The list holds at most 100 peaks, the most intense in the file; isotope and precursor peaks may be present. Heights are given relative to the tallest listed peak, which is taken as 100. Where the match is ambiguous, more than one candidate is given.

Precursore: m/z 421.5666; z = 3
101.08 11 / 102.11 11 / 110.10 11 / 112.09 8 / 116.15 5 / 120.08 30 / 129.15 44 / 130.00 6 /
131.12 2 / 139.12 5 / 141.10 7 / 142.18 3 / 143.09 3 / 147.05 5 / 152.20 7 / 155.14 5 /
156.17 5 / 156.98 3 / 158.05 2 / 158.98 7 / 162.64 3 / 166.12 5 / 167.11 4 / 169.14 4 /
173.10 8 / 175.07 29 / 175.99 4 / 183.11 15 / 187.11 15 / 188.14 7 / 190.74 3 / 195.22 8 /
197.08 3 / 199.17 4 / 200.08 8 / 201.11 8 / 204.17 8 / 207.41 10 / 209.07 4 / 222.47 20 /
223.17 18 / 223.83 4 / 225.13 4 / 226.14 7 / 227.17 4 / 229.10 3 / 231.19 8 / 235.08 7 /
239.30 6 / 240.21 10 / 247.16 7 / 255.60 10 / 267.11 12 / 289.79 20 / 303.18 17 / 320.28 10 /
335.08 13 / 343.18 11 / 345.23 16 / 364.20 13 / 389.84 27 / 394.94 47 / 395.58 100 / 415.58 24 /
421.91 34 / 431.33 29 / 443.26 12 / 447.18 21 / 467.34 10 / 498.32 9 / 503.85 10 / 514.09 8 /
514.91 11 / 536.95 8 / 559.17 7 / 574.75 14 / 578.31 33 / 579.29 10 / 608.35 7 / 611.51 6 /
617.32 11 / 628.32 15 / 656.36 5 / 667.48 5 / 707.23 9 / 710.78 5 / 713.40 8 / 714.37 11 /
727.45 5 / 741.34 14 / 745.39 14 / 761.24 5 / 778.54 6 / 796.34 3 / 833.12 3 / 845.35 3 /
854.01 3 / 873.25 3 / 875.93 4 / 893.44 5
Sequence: QKLDAEFQKR
Match confidence: very high, 99%
Elemental formula: C55H91N17O17
Calculated mass: 1261.6779 Da
Precursor mass error: +0.1 ppm
Share of listed intensity explained: 31%
Cleavages seen: 8 of 9
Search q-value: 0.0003
Precursor neutral mass: 1261.678 Da
Order not fixed by the main ion series: Q1-K2
Assignments: y1 at 175.07, y2 at 303.18, y3 at 431.33, y4 at 578.31, y4^2+ at 289.79, y5 at 707.23, y6 at 778.54, y6^2+ at 389.84, y7 at 893.44, y7^2+ at 447.18, y8^2+ at 503.85, b2^2+ at 129.15, b6^2+ at 343.18, a1 at 101.08, a2 at 229.10, precursor-H2O^3+ at 415.58, immonium F at 120.08, y4 iso1 at 579.29

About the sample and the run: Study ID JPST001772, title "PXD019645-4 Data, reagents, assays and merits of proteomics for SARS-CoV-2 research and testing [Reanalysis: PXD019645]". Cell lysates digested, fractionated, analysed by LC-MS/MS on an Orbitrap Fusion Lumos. Protease for the digest: trypsin. Note that the instrument was Orbitrap Fusion Lumos. MS2 resolution: low (0.5 m/z tolerance).